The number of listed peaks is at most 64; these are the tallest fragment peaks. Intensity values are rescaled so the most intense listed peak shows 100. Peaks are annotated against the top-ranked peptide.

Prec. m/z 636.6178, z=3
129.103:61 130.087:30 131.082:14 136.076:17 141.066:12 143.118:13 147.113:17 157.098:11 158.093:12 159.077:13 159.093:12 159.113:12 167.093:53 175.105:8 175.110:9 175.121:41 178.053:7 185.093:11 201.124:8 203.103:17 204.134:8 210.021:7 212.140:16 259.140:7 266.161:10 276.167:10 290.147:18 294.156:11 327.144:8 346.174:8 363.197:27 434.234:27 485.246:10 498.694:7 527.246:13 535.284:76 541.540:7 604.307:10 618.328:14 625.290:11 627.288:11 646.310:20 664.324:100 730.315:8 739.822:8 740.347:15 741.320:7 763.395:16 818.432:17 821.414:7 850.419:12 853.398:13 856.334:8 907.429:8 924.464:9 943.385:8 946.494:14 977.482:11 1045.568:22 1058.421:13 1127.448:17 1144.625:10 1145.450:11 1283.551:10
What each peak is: 175.121 [y1 +R]; 276.167 [y2 +T]; 363.197 [y3 +S]; 434.234 [y4 +A]; 535.284 [y5 +T]; 664.324 [y6 +E]; 763.395 [y7 +V]; 850.419 [y8 +S]; 1283.551 [y12]; 203.103 [b2 +TT]; 625.290 [b5 +DLH(+57.02)]; 943.385 [b8 +TC(+57.02)G]; 1058.421 [b9 +D]; 1145.450 [b10 +S]; 158.093 [y1-NH3]; 259.140 [y2-NH3]; 346.174 [y3-NH3]; 646.310 [y6-H2O]; 730.315 [y13-H2O++]; 185.093 [b2-H2O]; 1127.448 [b10-H2O]; 175.110 [a2]; 131.082 [AS-CO internal]; 141.066 [AS-H2O internal]; 159.077 [AS internal]
Assignment: TTDLH(+57.02)TC(+57.02)GDSVETASTR - 30%; (+57.02)-TTDLHTC(+57.02)GDSVETASTR - 25%; TTD(+57.02)LHTC(+57.02)GDSVETASTR - 20%
Too few site-determining ions to place the modification firmly.
Neutral mass: 1906.832 Da

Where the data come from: The digestion used trypsin. Recorded with HCD fragmentation (instrument: Q Exactive HF).